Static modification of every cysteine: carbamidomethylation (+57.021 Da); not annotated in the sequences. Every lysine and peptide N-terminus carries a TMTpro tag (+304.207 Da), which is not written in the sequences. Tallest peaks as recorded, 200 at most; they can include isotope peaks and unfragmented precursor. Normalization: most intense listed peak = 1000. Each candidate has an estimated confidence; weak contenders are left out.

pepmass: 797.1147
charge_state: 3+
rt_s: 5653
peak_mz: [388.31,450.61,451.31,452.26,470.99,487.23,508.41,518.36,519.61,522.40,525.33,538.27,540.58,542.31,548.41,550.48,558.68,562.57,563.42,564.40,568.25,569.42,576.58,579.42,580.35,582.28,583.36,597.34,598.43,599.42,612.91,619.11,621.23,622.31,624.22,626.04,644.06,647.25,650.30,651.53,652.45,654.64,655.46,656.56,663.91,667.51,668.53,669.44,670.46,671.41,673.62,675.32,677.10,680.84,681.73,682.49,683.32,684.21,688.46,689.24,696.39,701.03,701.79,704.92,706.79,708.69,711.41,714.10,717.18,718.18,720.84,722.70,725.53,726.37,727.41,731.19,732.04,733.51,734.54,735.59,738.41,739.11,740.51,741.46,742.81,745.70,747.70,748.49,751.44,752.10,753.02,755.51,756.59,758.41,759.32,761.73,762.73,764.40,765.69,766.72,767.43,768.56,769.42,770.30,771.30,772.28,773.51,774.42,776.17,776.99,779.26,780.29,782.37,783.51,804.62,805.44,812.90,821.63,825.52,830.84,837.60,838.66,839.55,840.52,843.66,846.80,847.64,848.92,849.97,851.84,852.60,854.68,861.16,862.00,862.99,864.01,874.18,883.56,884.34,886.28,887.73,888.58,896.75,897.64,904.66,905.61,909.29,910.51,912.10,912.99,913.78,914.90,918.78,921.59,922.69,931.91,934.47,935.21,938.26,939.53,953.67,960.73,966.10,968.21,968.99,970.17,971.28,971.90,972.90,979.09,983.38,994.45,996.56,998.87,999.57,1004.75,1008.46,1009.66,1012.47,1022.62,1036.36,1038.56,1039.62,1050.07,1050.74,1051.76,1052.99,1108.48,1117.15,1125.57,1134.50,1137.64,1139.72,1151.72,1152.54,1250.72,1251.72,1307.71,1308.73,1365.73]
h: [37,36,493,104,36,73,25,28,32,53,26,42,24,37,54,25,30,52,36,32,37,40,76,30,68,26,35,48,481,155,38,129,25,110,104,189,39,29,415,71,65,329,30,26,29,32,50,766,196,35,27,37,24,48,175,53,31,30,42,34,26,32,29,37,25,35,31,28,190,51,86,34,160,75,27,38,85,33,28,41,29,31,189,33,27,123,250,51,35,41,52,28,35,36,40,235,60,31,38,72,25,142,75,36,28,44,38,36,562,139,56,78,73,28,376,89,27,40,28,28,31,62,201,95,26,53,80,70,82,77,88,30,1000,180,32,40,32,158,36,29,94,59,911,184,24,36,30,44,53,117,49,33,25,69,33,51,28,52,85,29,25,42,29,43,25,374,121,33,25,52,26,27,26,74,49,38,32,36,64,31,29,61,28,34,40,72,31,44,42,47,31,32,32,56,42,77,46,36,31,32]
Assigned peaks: y_1 (451.31), y_1 isotope (452.26), b_2 (597.34), y_2 (598.43), y_2 isotope (599.42), b_9^2+ (626.04), y_3 (669.44), y_3 isotope (670.46), b_4 (711.41), b_11^2+ (740.51), b_12^2+ (776.17), b_13^2+ (804.62), y_5 (839.55), y_5 isotope (840.52), b_14^2+ (861.16), b_15-H2O^2+ (887.73), b_15^2+ (896.75), b_6 (939.53), b_16^2+ (970.17), b_7 (1038.56), b_7 isotope (1039.62), y_8 (1139.72), b_8 (1151.72), b_8 isotope (1152.54), b_9 (1250.72), b_9 isotope (1251.72)
Peptide matches:
1. EYGGLDVLVNN(+0.98)AGIAFK, 0.50
2. EYGGLDVLVN(+0.98)NAGIAFK, 0.45
Positional isomers that this scan does not fully resolve.
Protein: Carbonyl reductase [NADPH] 1 (CBR1, P16152)
Position in protein: 80-96
Taxon: Homo sapiens
Neutral mass: 2388.322 Da

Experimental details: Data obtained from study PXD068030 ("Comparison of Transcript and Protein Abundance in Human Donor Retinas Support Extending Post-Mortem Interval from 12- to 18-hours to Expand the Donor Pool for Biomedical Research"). The origin of the sample is Homo sapiens. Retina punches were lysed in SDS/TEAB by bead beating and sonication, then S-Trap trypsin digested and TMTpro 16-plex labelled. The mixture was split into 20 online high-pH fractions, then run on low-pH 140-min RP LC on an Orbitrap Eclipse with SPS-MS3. Protease: trypsin. The instrument was Orbitrap Eclipse, and the fragmentation method was CID. Fragment tolerance: 0.5 m/z.